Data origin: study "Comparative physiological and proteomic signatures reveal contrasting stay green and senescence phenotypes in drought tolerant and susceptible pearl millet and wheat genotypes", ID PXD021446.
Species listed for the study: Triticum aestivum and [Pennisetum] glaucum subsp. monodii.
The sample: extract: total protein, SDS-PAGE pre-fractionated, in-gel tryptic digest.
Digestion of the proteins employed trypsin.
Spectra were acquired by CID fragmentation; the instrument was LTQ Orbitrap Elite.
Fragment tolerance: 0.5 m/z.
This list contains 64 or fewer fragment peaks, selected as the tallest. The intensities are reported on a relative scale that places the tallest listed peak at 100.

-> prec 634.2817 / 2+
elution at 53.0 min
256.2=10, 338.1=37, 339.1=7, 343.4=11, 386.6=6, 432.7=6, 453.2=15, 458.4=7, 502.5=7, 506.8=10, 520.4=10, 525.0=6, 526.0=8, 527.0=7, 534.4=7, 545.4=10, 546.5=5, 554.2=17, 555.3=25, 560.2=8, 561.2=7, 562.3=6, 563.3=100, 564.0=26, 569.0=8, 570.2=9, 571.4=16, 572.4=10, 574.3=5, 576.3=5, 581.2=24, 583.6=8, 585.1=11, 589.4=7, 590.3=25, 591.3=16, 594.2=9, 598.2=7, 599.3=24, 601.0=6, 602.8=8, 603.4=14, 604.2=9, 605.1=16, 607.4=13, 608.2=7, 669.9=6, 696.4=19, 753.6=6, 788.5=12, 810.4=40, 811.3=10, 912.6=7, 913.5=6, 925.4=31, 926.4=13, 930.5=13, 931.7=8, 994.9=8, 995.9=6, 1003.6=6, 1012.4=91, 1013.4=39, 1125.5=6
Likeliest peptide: AAISDNDQDYR
Confidence in the match: almost certain
PTMs: none | Elemental formula: C51H78N16O22 | Monoisotopic mass: 1266.5477 Da | Explained intensity: 56% | Bonds covered: 8 of 10 | Neutral mass: 1266.549 Da | Order not fixed by the main ion series: Y10-R11
Identified fragments:
- b3, 256.2
- y2, 338.1
- b4, 343.4
- y3, 453.2
- b5, 458.4
- y8++, 506.8
- b6-H2O or y9-H2O++, 554.2
- b6-NH3, 555.3
- y9++, 563.3
- y4, 581.2
- y5, 696.4
- y6, 810.4
- y6 iso1, 811.3
- b9-H2O, 912.6
- y7, 925.4
- y7 iso1, 926.4
- b9, 930.5
- y8, 1012.4
- y8 iso1, 1013.4
- y9, 1125.5